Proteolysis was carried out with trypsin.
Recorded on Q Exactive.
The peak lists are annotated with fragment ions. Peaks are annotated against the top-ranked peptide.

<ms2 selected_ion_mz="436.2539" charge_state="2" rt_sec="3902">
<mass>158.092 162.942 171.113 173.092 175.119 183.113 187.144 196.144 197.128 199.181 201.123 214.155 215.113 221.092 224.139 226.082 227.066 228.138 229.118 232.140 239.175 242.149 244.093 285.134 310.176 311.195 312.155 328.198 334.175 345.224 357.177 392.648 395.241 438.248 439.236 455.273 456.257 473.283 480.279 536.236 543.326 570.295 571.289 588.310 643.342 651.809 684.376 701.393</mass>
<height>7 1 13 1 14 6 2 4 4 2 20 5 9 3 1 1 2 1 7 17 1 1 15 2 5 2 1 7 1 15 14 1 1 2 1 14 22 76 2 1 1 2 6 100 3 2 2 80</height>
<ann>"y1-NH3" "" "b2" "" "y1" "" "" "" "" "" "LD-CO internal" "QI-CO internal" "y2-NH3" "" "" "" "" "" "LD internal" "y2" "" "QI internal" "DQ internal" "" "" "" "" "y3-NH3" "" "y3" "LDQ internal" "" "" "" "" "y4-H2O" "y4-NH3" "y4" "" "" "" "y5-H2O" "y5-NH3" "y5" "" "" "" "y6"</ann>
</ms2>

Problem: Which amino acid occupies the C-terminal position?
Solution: R (arginine).

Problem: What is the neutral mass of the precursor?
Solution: Evaluating 2 × (m/z − 1.00728) gives 870.493 Da.

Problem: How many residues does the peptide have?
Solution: 8 residues.

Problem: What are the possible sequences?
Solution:
1) GLLDQIGR, probability 0.99

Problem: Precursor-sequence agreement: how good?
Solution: The error is +1.1 ppm, given a calculated m/z of 436.2534.

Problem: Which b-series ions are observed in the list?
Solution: b2.

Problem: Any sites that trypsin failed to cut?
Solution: No missed sites.